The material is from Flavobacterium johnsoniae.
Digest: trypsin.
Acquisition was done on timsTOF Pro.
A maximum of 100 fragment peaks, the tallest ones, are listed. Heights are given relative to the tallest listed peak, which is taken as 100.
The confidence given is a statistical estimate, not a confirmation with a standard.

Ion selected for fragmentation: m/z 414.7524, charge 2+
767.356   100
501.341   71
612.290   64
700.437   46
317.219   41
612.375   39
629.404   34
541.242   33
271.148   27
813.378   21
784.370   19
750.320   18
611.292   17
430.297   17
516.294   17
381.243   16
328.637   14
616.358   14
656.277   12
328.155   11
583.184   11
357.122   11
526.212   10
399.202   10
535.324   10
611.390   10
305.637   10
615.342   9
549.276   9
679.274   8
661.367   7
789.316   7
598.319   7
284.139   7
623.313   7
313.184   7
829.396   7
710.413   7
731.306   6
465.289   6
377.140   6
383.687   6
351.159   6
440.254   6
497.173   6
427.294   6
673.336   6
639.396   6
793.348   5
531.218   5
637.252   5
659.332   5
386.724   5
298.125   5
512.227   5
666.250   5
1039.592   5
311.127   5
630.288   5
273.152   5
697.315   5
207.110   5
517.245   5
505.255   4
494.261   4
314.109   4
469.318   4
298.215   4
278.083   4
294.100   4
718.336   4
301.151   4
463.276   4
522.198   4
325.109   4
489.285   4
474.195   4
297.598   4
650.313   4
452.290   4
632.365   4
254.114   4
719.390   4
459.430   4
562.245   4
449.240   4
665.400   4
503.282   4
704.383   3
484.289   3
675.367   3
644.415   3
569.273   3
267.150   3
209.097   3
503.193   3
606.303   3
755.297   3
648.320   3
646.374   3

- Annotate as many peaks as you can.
  y3 at 317.219; y4 at 430.297; y5 at 501.341; y6 at 629.404; y7 at 700.437; b4 at 328.155; b5 at 399.202; y6-NH3 at 612.375; internal ALL at 298.215

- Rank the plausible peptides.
  GAAQALLGK
Match confidence: 99%
Other contenders: -

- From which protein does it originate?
  RagB/SusD family nutrient uptake outer membrane protein (BKM63_08785, A0A1J7BWB5), residues 215 to 223 (shared; other genes: 2).